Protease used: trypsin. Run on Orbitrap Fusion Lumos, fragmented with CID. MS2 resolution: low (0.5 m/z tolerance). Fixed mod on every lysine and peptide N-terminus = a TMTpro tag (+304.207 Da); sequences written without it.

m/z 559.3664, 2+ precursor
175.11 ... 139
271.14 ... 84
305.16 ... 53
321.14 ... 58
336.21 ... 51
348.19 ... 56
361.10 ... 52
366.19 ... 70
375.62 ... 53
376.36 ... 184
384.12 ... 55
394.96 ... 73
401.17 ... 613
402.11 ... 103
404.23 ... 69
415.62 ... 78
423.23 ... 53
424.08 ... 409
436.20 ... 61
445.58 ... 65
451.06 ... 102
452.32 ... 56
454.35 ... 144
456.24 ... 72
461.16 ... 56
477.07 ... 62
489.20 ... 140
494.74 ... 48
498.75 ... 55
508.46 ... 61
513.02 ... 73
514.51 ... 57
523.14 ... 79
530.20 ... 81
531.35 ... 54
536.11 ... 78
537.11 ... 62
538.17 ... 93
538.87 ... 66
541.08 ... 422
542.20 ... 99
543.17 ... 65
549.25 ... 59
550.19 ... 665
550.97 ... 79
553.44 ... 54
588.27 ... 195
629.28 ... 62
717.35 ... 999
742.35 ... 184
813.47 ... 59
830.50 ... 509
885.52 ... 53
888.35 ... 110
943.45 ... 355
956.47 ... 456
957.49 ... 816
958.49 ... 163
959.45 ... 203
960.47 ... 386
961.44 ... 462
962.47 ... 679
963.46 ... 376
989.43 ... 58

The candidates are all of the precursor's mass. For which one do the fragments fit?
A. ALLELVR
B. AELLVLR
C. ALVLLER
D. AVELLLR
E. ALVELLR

E fits best. Totals of matched b and y ions: 6 for A, 5 for B, 8 for C, 8 for D and 11 for E.

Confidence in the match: confident
Identified fragments: 175.11 -> y1, 271.14 -> y2-NH3, 348.19 -> a1, 384.12 -> y3-NH3, 401.17 -> y3, 402.11 -> y3 iso1, 461.16 -> a2, 489.20 -> b2, 530.20 -> y4, 550.19 -> precursor-H2O^2, 588.27 -> b3, 629.28 -> y5, 717.35 -> b4, 742.35 -> y6, 830.50 -> b5, 943.45 -> b6